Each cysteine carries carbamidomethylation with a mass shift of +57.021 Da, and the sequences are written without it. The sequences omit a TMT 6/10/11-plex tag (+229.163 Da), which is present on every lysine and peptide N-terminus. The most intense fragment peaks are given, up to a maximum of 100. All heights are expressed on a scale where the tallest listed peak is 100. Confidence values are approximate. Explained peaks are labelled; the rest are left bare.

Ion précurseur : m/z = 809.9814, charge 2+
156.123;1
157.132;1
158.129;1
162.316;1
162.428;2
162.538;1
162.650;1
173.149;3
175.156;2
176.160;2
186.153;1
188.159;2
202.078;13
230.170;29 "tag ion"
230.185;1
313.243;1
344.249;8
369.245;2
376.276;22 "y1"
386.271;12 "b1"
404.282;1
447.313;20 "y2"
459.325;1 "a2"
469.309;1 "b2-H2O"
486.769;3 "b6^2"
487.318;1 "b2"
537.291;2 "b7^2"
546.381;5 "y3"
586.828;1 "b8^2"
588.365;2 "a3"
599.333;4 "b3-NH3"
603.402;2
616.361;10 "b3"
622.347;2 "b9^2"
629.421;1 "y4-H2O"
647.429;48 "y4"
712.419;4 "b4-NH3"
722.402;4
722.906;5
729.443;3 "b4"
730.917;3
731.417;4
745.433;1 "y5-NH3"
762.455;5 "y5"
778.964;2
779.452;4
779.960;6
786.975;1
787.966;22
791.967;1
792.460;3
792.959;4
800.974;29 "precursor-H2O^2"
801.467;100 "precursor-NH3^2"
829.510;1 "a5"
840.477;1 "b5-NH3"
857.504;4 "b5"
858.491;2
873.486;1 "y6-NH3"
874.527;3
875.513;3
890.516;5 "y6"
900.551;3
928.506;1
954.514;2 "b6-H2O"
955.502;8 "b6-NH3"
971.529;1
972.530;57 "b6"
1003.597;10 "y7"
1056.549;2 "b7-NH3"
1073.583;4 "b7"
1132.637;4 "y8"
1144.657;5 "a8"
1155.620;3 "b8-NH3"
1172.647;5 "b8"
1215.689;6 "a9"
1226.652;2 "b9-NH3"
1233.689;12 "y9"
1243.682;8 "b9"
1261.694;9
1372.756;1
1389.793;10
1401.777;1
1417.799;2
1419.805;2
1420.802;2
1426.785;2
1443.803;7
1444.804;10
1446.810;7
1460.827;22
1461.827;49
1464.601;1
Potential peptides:
- RTEIQDTVAK	firm
Mods: only the fixed ones; Calculated monoisotopic mass: 1617.9456 Da; Precursor error: +1.7 ppm; Cleavages seen: 9 of 9; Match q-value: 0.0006; Precursor neutral mass: 1617.948 Da

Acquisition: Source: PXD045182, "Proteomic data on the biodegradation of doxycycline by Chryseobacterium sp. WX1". Sample origin: Chryseobacterium sp. P567. Cells lysed in 8 M urea/1% SDS with sonication, BCA quantified, reduced, alkylated, digested; peptides TMT-labelled, pooled, fractionated by high-pH C18 UPLC; fractions analysed on Orbitrap Exploris 480. Recorded for this sample: strain: WX1; material: cells; time: 24 h; medium: doxycycline degradation medium. The proteins underwent trypsin digestion. MS instrument: Orbitrap Exploris 480 | fragmentation: HCD.